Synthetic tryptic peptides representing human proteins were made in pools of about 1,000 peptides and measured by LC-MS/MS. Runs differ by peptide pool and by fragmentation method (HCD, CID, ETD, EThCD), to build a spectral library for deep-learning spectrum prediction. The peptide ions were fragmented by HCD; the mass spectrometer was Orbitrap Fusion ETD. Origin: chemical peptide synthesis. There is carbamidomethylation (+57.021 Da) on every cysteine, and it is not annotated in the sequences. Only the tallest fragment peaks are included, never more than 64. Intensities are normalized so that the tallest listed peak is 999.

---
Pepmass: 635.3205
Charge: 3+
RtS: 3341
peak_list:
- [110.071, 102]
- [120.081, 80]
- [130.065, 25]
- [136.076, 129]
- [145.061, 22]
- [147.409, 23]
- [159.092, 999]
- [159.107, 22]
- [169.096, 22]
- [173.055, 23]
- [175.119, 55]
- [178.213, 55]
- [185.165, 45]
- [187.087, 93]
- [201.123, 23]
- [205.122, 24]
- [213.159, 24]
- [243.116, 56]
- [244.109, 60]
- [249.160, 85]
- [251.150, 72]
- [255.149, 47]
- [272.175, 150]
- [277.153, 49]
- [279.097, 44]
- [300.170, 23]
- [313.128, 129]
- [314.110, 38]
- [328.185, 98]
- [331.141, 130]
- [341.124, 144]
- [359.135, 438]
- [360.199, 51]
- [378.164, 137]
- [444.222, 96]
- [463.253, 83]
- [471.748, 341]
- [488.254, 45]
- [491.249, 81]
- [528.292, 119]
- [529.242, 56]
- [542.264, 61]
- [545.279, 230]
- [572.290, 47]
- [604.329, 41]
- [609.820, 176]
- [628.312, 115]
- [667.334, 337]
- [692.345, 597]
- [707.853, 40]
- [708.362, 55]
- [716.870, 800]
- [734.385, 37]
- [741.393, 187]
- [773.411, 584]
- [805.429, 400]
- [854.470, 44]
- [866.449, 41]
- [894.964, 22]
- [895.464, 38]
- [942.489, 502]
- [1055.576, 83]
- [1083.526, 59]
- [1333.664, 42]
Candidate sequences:
- DGWIVDYIHIFGQGQR - 99%
Chemical formula: C88H126N24O24
Intensity explained: 85%
Cleavages seen: 14 of 15
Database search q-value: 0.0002
Residues the ladder does not order: G14-Q15
Peak identities:
Imm-H	110.071
Imm-F	120.081
Imm-Y	136.076
a(2)+	145.061
Imm-W	159.092
b(2)+	173.055
y(1)+	175.119
internal-IV-CO	185.165
internal-IV	213.159
internal-GW	244.109
internal-YI-CO	249.160
internal-IH	251.150
internal-WI-CO	272.175
internal-YI	277.153
internal-DY	279.097
internal-WI	300.170
internal-IVD	328.185
a(3)+	331.141
b(3)-H2O+	341.124
b(3)+	359.135
y(3)+	360.199
internal-VDY	378.164
y(8)++	471.748
y(4)+	488.254
internal-IVDY	491.249
y(9)++	528.292
internal-DYIH	529.242
y(5)+	545.279
y(10)++	609.820
y(11)++	667.334
y(6)+	692.345
y(12)-NH3++	708.362
y(12)++	716.870
y(13)++	773.411
y(7)+	805.429
y(14)++	866.449
y(15)++	894.964
y(15)++ 13C	895.464
y(8)+	942.489
y(9)+	1055.576
y(11)+	1333.664